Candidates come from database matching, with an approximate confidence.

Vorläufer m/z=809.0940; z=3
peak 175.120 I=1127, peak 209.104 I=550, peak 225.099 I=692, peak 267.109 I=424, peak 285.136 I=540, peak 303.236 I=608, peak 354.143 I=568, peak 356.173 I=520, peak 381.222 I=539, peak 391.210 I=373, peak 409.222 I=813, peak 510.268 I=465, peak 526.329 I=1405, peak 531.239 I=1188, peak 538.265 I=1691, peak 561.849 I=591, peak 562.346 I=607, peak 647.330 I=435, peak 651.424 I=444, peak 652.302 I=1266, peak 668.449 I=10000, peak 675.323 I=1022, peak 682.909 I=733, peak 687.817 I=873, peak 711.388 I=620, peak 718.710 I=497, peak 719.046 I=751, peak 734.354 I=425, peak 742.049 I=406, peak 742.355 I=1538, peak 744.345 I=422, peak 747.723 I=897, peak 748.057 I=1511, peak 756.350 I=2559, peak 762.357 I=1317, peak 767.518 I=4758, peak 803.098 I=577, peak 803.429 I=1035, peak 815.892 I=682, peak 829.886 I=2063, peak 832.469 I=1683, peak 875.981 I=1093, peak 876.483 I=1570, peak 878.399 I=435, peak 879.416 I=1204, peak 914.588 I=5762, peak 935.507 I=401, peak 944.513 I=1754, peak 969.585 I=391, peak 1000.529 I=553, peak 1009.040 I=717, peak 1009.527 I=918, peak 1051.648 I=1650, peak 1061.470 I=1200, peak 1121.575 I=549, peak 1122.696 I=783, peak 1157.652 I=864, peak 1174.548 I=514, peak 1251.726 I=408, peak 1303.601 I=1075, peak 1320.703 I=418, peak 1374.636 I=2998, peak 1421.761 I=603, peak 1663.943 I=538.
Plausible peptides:
* AISHEHSPSDLEAHFVPLVK(prop)R (90%)
Calculated monoisotopic mass: 2424.2550 Da
Precursor mass error: +2.1 ppm
Explained intensity: 86%
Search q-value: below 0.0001
Species: Homo sapiens
Marked peaks: 175.120 is y1; 668.449 is y5; 767.518 is y6; 914.588 is y7; 1051.648 is y8; 526.329 is y8^2; 561.849 is y9^2; 1251.726 is y10; 682.909 is y11^2; 832.469 is y14^2; 875.981 is y15^2; 944.513 is y16^2; 1009.040 is y17^2; 718.710 is y18^3; 747.723 is y19^3; 409.222 is b4; 538.265 is b5; 675.323 is b6; 762.357 is b7; 1061.470 is b10; 531.239 is b10^2; 1174.548 is b11; 1303.601 is b12; 652.302 is b12^2; 1374.636 is b13; 687.817 is b13^2; 756.350 is b14^2; 829.886 is b15^2; 879.416 is b16^2; 651.424 is y5-17; 935.507 is y16-18^2; 1000.529 is y17-17^2; 391.210 is b4-18; 744.345 is b7-18; 510.268 is a5; 647.330 is a6; 803.098 is precursor-18^3; 803.429 is precursor-17^3; 209.104 is internal AH; 225.099 is internal SH; 267.109 is internal HE; 285.136 is internal HF; 354.143 is internal SHE; 356.173 is internal AHF; 562.346 is y9^2+i; 719.046 is y18^3+i; 748.057 is y19^3+i; 876.483 is y15^2+i

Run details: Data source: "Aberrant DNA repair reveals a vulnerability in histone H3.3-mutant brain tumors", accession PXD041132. Material from Homo sapiens was analysed. Recorded for this sample: strain: U2OS; material: cells (histone gel bands from total extract). Digested with trypsin. Precursors were fragmented using HCD; instrument: Q Exactive HF.